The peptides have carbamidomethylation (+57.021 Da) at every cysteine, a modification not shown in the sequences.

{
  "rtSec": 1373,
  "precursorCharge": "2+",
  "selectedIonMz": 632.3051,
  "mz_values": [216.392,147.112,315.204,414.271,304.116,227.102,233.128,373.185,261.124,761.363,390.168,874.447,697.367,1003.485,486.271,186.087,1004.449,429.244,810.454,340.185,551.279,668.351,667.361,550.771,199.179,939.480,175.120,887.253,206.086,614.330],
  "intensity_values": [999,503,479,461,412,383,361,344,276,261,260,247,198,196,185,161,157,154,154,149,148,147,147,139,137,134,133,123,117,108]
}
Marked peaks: 147.112 is y1, 315.204 is y3, 233.128 is a2, 261.124 is b2, 761.363 is y7, 390.168 is b3, 874.447 is y8, 697.367 is y7-CH4SO, 1003.485 is y9, 429.244 is y4, 340.185 is internal PEI, 550.771 is y10++, 614.330 is y6
Rank 1: YPEIM[+15.9949]NANPAK - very strong, 99%
Precursor mass error: -0.7 ppm | Intensity explained: 43% | Cleavages seen: 8 of 10 | Source protein: Secretogranin-2 (SCG2, P20616) | Protein's organism: Bos taurus | Observed mass: 1262.596 Da | Order not fixed by the main ion series: N6-A7, P9-A10

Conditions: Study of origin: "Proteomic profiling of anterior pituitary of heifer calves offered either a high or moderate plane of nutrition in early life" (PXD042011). Sample species: Bos taurus. Recorded for this sample: material: anterior pituitary; time: 21 weeks of age. Cleaved with trypsin. MS2 spectra: HCD, acquired on Q Exactive HF.